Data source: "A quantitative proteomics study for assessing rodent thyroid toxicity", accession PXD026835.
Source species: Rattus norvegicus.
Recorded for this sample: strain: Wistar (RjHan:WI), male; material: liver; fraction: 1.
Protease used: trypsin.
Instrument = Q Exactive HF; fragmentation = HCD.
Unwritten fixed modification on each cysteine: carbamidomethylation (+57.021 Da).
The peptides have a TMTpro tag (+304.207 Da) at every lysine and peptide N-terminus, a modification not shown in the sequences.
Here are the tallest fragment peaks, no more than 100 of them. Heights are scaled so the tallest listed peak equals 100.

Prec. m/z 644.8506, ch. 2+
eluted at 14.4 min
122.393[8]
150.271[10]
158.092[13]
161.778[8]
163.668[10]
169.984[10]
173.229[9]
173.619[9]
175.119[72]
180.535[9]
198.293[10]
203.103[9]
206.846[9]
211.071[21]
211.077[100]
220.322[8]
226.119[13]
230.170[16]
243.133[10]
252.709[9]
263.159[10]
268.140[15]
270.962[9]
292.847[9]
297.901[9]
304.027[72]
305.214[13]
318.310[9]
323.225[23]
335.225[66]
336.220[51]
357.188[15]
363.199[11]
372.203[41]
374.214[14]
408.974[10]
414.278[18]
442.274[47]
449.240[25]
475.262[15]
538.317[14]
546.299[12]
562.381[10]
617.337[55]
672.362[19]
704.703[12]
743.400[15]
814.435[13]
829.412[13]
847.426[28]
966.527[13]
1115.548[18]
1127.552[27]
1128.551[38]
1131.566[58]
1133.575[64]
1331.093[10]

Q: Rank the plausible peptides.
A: HTEAATAQR
Chance of being right: 0.99

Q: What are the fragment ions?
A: 175.119 -> y1; 617.337 -> y6; 442.274 -> b1; 372.203 -> b4++; 847.426 -> y8; 449.240 -> b6-H2O++; 672.362 -> b3; 414.278 -> a1; 475.262 -> y4; 357.188 -> y3-NH3; 743.400 -> b4; 374.214 -> y3; 814.435 -> b5; 829.412 -> y8-H2O; 158.092 -> y1-NH3; 305.214 -> intact tag; 546.299 -> y5; 363.199 -> b4-H2O++

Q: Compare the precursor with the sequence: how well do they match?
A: The deviation from the calculated m/z of 644.8501 is +0.8 ppm.